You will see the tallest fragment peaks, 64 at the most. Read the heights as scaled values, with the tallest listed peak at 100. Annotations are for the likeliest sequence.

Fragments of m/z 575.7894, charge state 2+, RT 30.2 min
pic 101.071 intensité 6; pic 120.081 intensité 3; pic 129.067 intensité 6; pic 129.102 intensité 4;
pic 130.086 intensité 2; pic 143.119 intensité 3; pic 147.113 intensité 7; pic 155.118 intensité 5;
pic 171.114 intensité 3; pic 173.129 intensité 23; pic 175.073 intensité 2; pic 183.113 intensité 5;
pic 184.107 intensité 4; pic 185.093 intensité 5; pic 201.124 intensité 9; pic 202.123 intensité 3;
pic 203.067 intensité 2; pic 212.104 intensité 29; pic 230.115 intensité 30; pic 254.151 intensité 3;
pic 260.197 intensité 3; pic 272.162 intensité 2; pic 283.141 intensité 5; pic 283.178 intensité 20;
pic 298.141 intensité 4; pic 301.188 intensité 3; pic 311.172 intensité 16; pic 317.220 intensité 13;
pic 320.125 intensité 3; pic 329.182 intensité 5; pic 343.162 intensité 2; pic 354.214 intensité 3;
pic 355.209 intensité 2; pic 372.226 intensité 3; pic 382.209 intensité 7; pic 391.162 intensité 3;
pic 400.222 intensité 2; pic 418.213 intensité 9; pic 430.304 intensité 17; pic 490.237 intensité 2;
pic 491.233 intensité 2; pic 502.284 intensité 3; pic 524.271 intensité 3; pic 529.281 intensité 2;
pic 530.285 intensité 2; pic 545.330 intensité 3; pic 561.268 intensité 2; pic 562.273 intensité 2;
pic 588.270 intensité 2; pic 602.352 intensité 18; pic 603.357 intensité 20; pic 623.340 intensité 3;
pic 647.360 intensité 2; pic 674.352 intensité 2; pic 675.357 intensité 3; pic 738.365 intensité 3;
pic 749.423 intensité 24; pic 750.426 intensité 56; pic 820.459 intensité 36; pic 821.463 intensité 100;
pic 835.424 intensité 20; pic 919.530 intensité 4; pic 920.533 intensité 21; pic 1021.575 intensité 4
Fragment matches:
- y1 +K, 147.11
- y4 +FET, 524.27
- y5 +V, 623.34
- y6 +D, 738.37
- y7 +P, 835.42
- y7++, 418.21
- b2 +DS, 203.07
- y1-H2O, 129.10
- y1-NH3, 130.09
- b3-H2O, 298.14
- a2, 175.07
- immonium F, 120.08
Shortlist:
1. DSLPDVFETK (0.90)
PTMs: none
Chemical formula: C51H79N11O19
Calculated monoisotopic mass: 1149.5554 Da
Precursor mass error: +7.7 ppm
Matched intensity: 10%
Cleavages seen: 6 of 9
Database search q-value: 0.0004
Protein: DNA-binding protein HU (hup-4, Q725K7)
Protein's organism: Nitratidesulfovibrio vulgaris
Apparently also in the isolation window: GATVAFGDIGLK (2+), giving b2 129.07, b3 230.12, y2 260.20, y3 317.22, b4 329.18, b5 400.22, y4 430.30, y5 545.33, y6 602.35, y7 749.42, y8 820.46, y9 919.53

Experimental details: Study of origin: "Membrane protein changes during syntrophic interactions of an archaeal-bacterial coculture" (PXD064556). The study covers Nitratidesulfovibrio vulgaris str. Hildenborough and Methanococcus maripaludis S2. The enzyme used for digestion was trypsin. MS/MS on Orbitrap Exploris 480, fragmentation by HCD.